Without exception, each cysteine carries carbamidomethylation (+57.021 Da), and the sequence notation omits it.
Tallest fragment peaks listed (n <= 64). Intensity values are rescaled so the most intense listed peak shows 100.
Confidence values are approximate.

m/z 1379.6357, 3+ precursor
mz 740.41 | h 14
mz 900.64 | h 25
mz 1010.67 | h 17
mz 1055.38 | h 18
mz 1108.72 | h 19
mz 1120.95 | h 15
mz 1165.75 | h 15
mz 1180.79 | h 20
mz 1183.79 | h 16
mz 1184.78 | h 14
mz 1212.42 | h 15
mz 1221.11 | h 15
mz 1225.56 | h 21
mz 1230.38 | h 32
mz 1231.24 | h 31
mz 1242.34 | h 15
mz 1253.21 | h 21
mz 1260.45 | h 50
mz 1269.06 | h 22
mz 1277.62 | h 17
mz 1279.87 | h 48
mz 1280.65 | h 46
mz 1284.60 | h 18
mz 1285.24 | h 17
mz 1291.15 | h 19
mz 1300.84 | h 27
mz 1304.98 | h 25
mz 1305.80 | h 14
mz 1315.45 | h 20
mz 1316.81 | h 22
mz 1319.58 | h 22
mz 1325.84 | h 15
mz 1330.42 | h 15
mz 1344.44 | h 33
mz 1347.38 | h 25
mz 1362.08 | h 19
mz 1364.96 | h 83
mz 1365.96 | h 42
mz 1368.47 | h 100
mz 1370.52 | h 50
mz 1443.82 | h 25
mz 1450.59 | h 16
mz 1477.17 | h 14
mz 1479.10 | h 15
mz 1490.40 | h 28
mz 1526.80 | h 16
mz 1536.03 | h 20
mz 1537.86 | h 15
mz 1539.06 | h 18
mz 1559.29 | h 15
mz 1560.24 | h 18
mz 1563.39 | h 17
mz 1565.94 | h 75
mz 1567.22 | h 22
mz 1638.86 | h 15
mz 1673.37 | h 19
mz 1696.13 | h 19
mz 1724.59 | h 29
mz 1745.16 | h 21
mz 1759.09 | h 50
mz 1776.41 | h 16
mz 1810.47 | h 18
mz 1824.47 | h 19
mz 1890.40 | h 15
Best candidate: SAIM[Oxidation]TTATTQDDEKEGILDYDGSLSNPFGYGAGQIDPSR
P(correct): 0.90
Competing matches: -
Mods: oxidation on M4; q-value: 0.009; Observed mass: 4135.885 Da; Order not fixed by the main ion series: S1-T6, A7-E15, G16-L18, D19-S23, P27-G29, G31-R39
Marked peaks: 900.64 = y9, 1108.72 = y21 2+, 1230.38 = b23 2+, 1330.42 = b25 2+, 1364.96 = y13, 1365.96 = y13 isotope, 1479.10 = y14, 1537.86 = b29 2+, 1565.94 = y15, 1638.86 = b15, 1759.09 = y33 2+

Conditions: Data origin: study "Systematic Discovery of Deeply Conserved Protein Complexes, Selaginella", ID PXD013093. This one is from Selaginella moellendorffii. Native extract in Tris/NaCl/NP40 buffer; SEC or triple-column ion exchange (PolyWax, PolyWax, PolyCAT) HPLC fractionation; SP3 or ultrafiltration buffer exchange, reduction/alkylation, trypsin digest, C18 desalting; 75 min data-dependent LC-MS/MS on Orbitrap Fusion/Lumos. The sample: run type: fraction series; material: green tissue; extract: native protein extract, size exclusion chromatography; fraction: SEC fraction 30. Proteolysis was carried out with trypsin. Acquisition was done on Orbitrap Fusion Lumos. Fragments were measured at unit resolution, so match them within 0.5 m/z.